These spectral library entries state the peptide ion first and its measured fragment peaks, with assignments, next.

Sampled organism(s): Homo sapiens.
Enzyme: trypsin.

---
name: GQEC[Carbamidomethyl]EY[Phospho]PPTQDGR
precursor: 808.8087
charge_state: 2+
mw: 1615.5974
ions:
  252.098: 5
  315.125: 6  # b3
  347.165: 7  # y3
  385.092: 5
  412.149: 4
  428.224: 13
  475.222: 8  # y4
  508.147: 5
  514.742: 6
  540.148: 4
  547.158: 5
  558.610: 6
  569.170: 5
  586.194: 5  # b5-H2O
  588.203: 5
  604.201: 10  # b5
  604.249: 9
  618.406: 5
  640.253: 6
  640.762: 9
  641.263: 9
  643.242: 6  # y10-NH3^2
  643.723: 6
  643.953: 6
  644.151: 6
  651.750: 11  # y10^2
  652.740: 5
  666.723: 5
  673.324: 17  # y6
  686.219: 8
  695.207: 5
  707.259: 8  # y11-H2O^2
  710.661: 6
  716.256: 8
  716.268: 5  # y11^2
  716.765: 16
  719.214: 5
  759.336: 5
  759.834: 5
  770.379: 100  # y7
  770.414: 7
  771.469: 6
  774.145: 5
  776.909: 5
  778.789: 6
  788.313: 5
  799.801: 6  # prec-H2O^2
  799.809: 5
  800.284: 8
  800.301: 7  # prec-NH3^2
  800.312: 5
  803.205: 5
  803.869: 5
  810.666: 6
  821.111: 5
  830.232: 9
  847.234: 55  # b6
  899.329: 4
  905.044: 5
  918.051: 8
  1013.397: 11
  1013.413: 9  # y8
  1161.492: 5
  1178.072: 5
Estimated probability: 99%

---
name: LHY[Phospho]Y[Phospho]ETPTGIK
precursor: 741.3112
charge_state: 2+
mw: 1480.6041
ions:
  251.148: 20  # b2
  317.214: 15  # y3
  418.265: 11  # y4
  429.250: 10
  494.178: 51  # b3
  497.306: 18  # y5-H2O
  515.318: 69  # y5
  515.332: 9
  552.188: 23
  584.223: 27
  589.207: 15
  612.209: 21
  616.373: 35  # y6
  617.237: 19
  644.788: 15
  645.766: 12
  649.779: 15
  668.263: 13  # b10^2
  674.770: 16
  675.760: 18  # y10-H2O^2
  676.764: 19
  683.311: 18
  684.768: 100  # y10^2
  684.781: 17
  685.727: 10
  689.761: 15
  690.254: 17
  701.325: 28
  709.212: 15
  719.292: 39
  723.776: 15
  723.794: 36
  732.306: 10  # prec-H2O^2
  732.822: 18
  737.247: 12
  743.600: 9
  746.435: 11
  746.460: 8
  854.215: 16
  866.238: 14
  866.249: 9  # b5
  908.409: 9
  949.288: 12  # b6-H2O
  951.260: 23
  962.407: 11
  967.292: 39  # b6
  967.308: 9
  968.331: 9
  969.323: 9
  970.307: 10
  988.485: 14
  998.440: 14
  1005.393: 13
  1213.479: 12  # y9-H2O
  1214.466: 12  # y9-NH3
  1223.418: 10
  1229.611: 9
  1231.457: 15  # y9
  1231.485: 18
  1232.472: 42
  1232.531: 16
  1234.896: 10
  1307.503: 10
  1338.505: 13
Estimated probability: 99%